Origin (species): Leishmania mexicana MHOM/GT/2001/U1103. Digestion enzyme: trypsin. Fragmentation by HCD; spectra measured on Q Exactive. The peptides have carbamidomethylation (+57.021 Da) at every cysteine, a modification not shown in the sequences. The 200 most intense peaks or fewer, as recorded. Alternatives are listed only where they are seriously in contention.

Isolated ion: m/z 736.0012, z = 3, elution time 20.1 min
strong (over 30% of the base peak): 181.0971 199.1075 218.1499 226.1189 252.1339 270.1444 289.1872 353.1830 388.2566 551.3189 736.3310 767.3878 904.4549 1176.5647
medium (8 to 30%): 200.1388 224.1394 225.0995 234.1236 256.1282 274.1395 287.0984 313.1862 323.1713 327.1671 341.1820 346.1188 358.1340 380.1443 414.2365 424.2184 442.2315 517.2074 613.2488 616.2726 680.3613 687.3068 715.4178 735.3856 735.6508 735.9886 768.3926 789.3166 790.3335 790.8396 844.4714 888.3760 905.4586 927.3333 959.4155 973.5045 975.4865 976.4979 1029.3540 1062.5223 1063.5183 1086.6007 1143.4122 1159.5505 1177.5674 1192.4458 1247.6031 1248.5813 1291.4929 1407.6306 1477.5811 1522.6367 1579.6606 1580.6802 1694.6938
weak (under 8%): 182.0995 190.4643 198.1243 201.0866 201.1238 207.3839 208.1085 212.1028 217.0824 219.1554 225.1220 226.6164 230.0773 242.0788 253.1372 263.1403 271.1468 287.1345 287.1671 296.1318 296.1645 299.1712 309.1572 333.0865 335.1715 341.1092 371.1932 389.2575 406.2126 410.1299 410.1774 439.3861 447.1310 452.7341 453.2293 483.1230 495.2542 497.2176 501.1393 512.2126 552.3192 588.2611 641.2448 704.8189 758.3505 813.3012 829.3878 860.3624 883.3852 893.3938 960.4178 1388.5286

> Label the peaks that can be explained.
y2 218.15; y3 289.19; y4 388.26; y5 551.32; y6 680.36; y7 767.39; y8 904.45; y8^2+ 452.73; y9 975.49; y10 1062.52; y11 1176.56; y12 1247.60; y13 1407.63; y15 1579.66; y15^2+ 790.33; b3 270.14; b4 341.18; b5 442.23; b19^2+ 959.42; y2-H2O 200.14; y2-NH3 201.12; y11-NH3 1159.55; b3-H2O 252.13; b4-H2O 323.17; b5-H2O 424.22; b6-H2O 495.25; a4 313.19; a5 414.24; PT-H2O internal 181.10; PT internal 199.11; SE internal 217.08; HS internal 225.10; TAT-H2O internal 256.13; YV internal 263.14; TAT internal 274.14; NGD internal 287.10; TAN internal 287.13; GDC internal 333.09; CAN internal 346.12; ANGD internal 358.13; PTAT internal 371.19; SEY internal 380.14; NSAH internal 410.18; NGDC internal 447.13; HSEY internal 517.21; PT-H2O internal iso1 182.10; y2 iso1 219.16; b3-H2O iso1 253.14; b3 iso1 271.15; y4 iso1 389.26; y5 iso1 552.32; y7 iso1 768.39; y15^2+ iso1 790.84; y8 iso1 905.46; y9 iso1 976.50; y10 iso1 1063.52; y11 iso1 1177.57

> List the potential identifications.
APTATANGDCANSAHSEYVAAK
Confidence: very strong

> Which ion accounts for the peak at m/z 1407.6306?
You are looking at y13 at m/z 1407.6306, which corresponds to the last 13 residues (CANSAHSEYVAAK), charge 1+.

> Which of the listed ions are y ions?
y2, y3, y4, y5, y6, y7, y8, y9, y10, y11, y12, y13 and y15.

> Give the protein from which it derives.
Uncharacterized protein (LMXM_32_2440, E9B483), residues 62 to 83.